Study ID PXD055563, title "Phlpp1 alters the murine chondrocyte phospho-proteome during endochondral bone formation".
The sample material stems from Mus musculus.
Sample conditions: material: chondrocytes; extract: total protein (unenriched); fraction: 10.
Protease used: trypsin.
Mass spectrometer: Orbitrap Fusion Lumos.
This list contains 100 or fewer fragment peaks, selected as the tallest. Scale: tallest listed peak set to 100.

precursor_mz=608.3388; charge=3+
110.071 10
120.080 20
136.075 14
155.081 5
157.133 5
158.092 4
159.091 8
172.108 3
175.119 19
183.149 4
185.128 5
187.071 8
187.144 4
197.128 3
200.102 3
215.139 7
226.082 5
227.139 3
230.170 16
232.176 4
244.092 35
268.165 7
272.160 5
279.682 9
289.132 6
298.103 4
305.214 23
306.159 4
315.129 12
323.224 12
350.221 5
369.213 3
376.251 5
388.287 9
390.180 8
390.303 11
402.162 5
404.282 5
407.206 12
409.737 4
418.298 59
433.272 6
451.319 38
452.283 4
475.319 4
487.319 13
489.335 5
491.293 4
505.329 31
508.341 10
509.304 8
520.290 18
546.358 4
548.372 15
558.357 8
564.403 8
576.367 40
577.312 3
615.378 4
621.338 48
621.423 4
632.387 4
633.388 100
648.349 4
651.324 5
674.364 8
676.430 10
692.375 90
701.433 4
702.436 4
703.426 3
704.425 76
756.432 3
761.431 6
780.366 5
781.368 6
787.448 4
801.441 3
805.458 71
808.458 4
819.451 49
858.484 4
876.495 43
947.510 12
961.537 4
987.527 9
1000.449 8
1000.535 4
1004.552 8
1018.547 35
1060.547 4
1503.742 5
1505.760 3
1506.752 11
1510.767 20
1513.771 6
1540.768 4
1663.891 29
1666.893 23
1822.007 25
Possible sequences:
* [TMTpro]-ISAGADQALATLTMR: 99%
Monoisotopic mass: 1821.9943 Da | Mass error: +0.1 ppm | Bond coverage: 14 of 14 | Protein: Tensin-2 (Tns2, Q8CGB6) | Protein positions: 251-265 | Taxon: Mus musculus
Ions assigned:
* 175.119 = y1
* 306.159 = y2
* 407.206 = y3
* 520.290 = y4
* 621.338 = y5
* 692.375 = y6
* 805.458 = y7
* 876.495 = y8
* 1004.552 = y9
* 418.298 = b1
* 505.329 = b2
* 576.367 = b3
* 633.388 = b4
* 704.425 = b5
* 819.451 = b6
* 947.510 = b7
* 1018.547 = b8
* 158.092 = y1-NH3
* 289.132 = y2-NH3
* 390.180 = y3-NH3
* 674.364 = y6-H2O
* 787.448 = y7-H2O
* 858.484 = y8-H2O
* 987.527 = y9-NH3
* 651.324 = y13-NH3 2+
* 487.319 = b2-H2O
* 558.357 = b3-H2O
* 615.378 = b4-H2O
* 801.441 = b6-H2O
* 1000.535 = b8-H2O
* 390.303 = a1
* 548.372 = a3
* 676.430 = a5
* 157.133 = internal AL-CO
* 172.108 = internal QA-CO
* 185.128 = internal AL
* 187.071 = internal AD
* 187.144 = internal TL-CO
* 197.128 = internal TL-H2O
* 200.102 = internal QA
* 215.139 = internal TL
* 244.092 = internal DQ
* 315.129 = internal ADQ
* 305.214 = cleaved tag